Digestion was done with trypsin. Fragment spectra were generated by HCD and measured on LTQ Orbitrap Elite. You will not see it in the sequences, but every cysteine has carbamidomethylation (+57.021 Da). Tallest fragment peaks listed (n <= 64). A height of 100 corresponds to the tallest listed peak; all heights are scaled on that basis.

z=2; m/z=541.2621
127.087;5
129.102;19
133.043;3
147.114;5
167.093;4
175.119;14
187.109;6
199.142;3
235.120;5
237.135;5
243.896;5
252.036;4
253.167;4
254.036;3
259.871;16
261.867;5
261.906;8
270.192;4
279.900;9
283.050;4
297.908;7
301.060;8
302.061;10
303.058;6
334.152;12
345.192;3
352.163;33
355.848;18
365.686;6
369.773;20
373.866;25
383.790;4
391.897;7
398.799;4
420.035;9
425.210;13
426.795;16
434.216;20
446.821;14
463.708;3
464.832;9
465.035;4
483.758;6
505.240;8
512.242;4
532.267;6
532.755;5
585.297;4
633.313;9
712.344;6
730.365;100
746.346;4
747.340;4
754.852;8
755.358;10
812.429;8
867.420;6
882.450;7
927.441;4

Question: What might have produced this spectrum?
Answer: DVHPTHYGR (99%)

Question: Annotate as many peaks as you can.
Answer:
  730.37 y6
  352.16 b3
  434.22 y7++
  175.12 y1
  425.21 y7-H2O++
  334.15 b3-H2O
  633.31 y5
  867.42 y7
  187.11 a2
  365.69 y6++
  532.27 y4
  532.76 precursor-NH3++
  237.14 VH internal
  235.12 HP internal

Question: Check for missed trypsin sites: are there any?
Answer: The peptide contains none.

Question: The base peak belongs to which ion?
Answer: The signal at m/z 730.365 corresponds to y6, namely the last 6 residues (PTHYGR), charge 1+.

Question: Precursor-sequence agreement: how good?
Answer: Calculation gives m/z 541.2623, hence an error of -0.4 ppm.